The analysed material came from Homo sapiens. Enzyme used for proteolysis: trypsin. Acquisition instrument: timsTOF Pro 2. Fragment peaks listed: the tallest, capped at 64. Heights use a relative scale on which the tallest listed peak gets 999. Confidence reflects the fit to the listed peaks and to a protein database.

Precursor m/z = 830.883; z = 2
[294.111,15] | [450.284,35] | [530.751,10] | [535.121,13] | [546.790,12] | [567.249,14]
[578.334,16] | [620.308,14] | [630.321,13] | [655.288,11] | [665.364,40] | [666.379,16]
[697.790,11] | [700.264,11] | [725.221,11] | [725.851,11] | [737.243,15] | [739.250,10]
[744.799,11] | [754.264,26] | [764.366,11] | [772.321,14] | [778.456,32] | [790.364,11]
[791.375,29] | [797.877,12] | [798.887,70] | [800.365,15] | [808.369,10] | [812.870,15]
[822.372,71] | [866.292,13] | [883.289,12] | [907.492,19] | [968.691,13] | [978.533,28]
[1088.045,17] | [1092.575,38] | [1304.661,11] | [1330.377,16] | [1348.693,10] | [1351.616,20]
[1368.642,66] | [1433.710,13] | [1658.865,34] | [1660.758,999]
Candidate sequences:
#1 YEEM[+15.9949]NAEISQFKR: 0.99
PTMs: oxidation on M4 | Theoretical neutral mass: 1659.7563 Da | Bonds covered: 9 of 12 | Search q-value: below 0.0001 | Source protein: Guanylate-binding protein 6 (GBP6, Q6ZN66) | Residues: 568-580 | Taxon: Homo sapiens | Observed mass: 1659.751 Da
Annotation: 1660.758: parent; 822.372: parent-NH3^2; 1368.642: y11; 665.364: y5; 1092.575: y9; 450.284: y3; 778.456: y6; 978.533: y8; 754.264: b6; 1351.616: y11-NH3; 907.492: y7; 578.334: y4; 737.243: b6-NH3; 620.308: y10^2; 866.292: b7-NH3; 546.790: y9^2